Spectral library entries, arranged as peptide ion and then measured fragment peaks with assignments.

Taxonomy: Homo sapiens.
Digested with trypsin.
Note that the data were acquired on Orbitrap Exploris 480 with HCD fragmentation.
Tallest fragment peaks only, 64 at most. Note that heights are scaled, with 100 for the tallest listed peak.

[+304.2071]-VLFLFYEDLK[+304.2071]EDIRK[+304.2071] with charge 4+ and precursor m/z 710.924
110.071 48
111.044 10
111.081 10
113.060 18
115.076 59
117.091 72
120.081 100 immonium F
121.101 14
123.081 29
125.096 9
136.076 47 immonium Y
137.096 9
139.076 9
141.091 9
149.096 10
153.091 11
155.071 8
159.092 10
171.066 12
171.102 13
175.119 26
175.133 22
189.113 8
219.166 10
229.107 11
230.171 53
258.280 11
261.161 10
288.203 36
305.215 48 cleaved tag
323.226 16
323.277 8
336.257 9
339.272 9
360.757 78 y3^2+
376.288 15 a1
388.289 20
403.724 15
404.283 45 b1
418.300 9
451.321 56 y1
460.267 21
503.993 9 y7^3+
517.368 39 b2
538.354 9
548.373 10
563.381 27
664.437 41 b3
676.921 10
693.357 36
720.505 23 y3
777.520 25 b4
790.463 9 int. EDLK[+304.2071]
806.441 67
843.469 32
895.188 21
914.507 27
919.528 17
924.590 9 b5
1027.593 12
1098.630 9
1263.724 13
1266.724 13
1908.049 9
Match probability: 99%

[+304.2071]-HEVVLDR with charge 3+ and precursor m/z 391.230
110.071 100 immonium H
112.087 13 immonium R-NH3
115.087 5
116.071 8
120.069 4
120.081 4
136.076 8
149.023 43
157.108 3 y1-H2O
158.056 3
158.092 12 y1-NH3
167.034 4
167.092 2
171.149 4 int. VV-CO
173.149 3
175.119 54 y1
183.113 5
185.165 5
199.144 3 int. VV
201.123 7 int. EV-CO
207.141 5
207.643 77
221.640 30 b1^2+
226.166 3
229.118 6 int. EV
230.170 12
248.194 6
251.047 7
267.109 3
272.164 7
273.119 12 y2-NH3
276.216 7
286.162 17 b2^2+
290.146 6 y2
304.211 3
304.230 3
305.214 46 cleaved tag
321.698 3
322.187 9
322.241 5
323.225 5
331.219 3
348.256 8
352.198 3
355.264 3
376.252 5
386.203 5 y3-NH3
388.287 5
403.230 15 y3
414.278 15 a1
418.298 18
441.269 3 int. EVVL
442.273 42 b1
451.320 17
476.819 3
485.273 2 y4-NH3
489.335 10
502.298 26 y4
543.320 3 a2
571.316 10 b2
601.366 14 y5
703.217 2
730.409 8 y6
777.265 2
Match probability: 99%

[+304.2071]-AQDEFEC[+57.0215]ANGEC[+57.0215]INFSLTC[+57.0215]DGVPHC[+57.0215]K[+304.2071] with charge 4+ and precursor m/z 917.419
110.071 8 immonium H
112.051 8
120.081 59 immonium F
136.062 12
136.076 9
138.055 27
144.066 5
152.057 16
168.066 8
172.072 5 int. NG
175.119 11
186.076 6
204.087 22
230.170 16
232.075 4 int. C[+57.0215]A
234.124 5 int. NF-CO
235.119 11 int. PH
245.077 8 int. DE
246.127 13 int. C[+57.0215]I-CO
262.118 7 int. NF
272.070 6 int. EC[+57.0215]-H2O
272.172 11
274.122 4 int. C[+57.0215]I
277.118 9 int. EF
290.081 6 int. EC[+57.0215]
301.115 6 int. NGE
305.214 11 cleaved tag
331.140 6
346.119 4 int. C[+57.0215]AN
346.140 7
347.102 6 int. GEC[+57.0215]
374.709 10 y3^2+
376.251 15 b1
377.113 4 int. TC[+57.0215]D
379.700 5
388.165 7 int. C[+57.0215]IN
388.288 6
423.235 25 y4^2+
444.222 9
448.228 5
451.320 26 y1
504.310 16 b2
611.350 32 y2
619.337 30 b3
689.335 8 y9^2+
713.815 8
720.385 7 a4
745.872 5 y10^2+
748.377 69 b4
789.388 5 y11^2+
804.444 4
845.462 100 y4
867.452 7 a5
895.448 30 b5
900.464 5
996.497 5 a6
1001.553 9 y6
1024.491 38 b6
1093.512 5
1156.528 5 a7
1184.521 10 b7
1255.561 5 b8
1276.614 4 y8
1377.659 6 y9
Match probability: 99%

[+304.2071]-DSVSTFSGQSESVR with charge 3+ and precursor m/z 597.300
110.071 97
112.087 9 immonium R-NH3
120.081 100 immonium F
136.062 11
136.075 14
155.081 8
158.092 10 y1-NH3
159.076 10
167.092 13
173.055 8
175.119 72 y1
195.087 24
201.086 12
230.170 33
244.111 10
288.203 16
305.214 25 cleaved tag
323.146 9
323.224 45
354.213 10
355.216 13
361.219 12 y3
388.287 10
404.282 19
408.214 14
420.241 18 b1
436.256 9
451.319 34
468.276 9
478.251 13
489.263 8 b2-H2O
507.272 54 b2
515.777 43
538.351 24
566.300 11
569.320 9
577.293 20 y5
578.347 12 a3
580.298 34
580.329 14
606.341 24 b3
624.330 20
630.822 30
644.820 69
652.325 46
675.362 20 b4-H2O
677.346 8
693.373 14 b4
694.353 19
728.865 21
737.870 19
751.393 11
762.372 29 y7
776.410 22 b5-H2O
794.423 10 b5
800.467 12
837.908 11
849.405 41 y8
871.428 12
871.507 9
923.441 11
996.473 9 y9
1036.513 15
1037.516 15
Match probability: 99%